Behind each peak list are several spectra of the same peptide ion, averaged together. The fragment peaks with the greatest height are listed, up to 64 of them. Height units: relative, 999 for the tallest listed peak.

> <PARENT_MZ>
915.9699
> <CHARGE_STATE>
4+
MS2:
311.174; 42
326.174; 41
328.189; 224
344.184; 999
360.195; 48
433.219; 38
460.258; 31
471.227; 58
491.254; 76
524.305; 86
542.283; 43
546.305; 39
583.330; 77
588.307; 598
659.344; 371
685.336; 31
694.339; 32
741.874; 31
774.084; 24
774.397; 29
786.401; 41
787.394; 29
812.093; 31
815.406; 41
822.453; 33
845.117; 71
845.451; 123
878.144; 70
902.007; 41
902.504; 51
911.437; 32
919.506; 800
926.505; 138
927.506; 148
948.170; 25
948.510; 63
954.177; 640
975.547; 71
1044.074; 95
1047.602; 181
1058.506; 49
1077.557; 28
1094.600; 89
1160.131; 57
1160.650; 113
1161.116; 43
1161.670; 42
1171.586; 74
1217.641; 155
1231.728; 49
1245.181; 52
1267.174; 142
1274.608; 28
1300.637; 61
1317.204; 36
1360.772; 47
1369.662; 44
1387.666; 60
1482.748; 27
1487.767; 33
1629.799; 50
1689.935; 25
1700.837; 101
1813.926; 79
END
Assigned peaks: 328.189 (b3) | 542.283 (b5) | 911.437 (b8) | 1058.506 (b9) | 1171.586 (b10) | 1300.637 (b11) | 1387.666 (b12) | 694.339 (b12++) | 1629.799 (b14) | 815.406 (b14++) | 1700.837 (b15) | 1813.926 (b16) | 948.170 (b25+++) | 1369.662 (b12-H2O) | 685.336 (b12-H2O++) | 1482.748 (b13-H2O) | 741.874 (b13-H2O++) | 948.510 (b25+++ isotope)
Sequence: DLVVDMTHFIESLEAIKPYIIGNSRTADQGTNI
Confidence: 90%
Mods: none; Elemental formula: C161H258N42O53S; Theoretical neutral mass: 3659.8505 Da; Explained intensity: 15%; Bond coverage: 11 of 32; Protein match: Fumarate reductase iron-sulfur subunit (frdB, P0AC47); Residues: 102-134; Species: Escherichia coli

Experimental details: Species: Escherichia coli. Spectra were acquired by HCD fragmentation.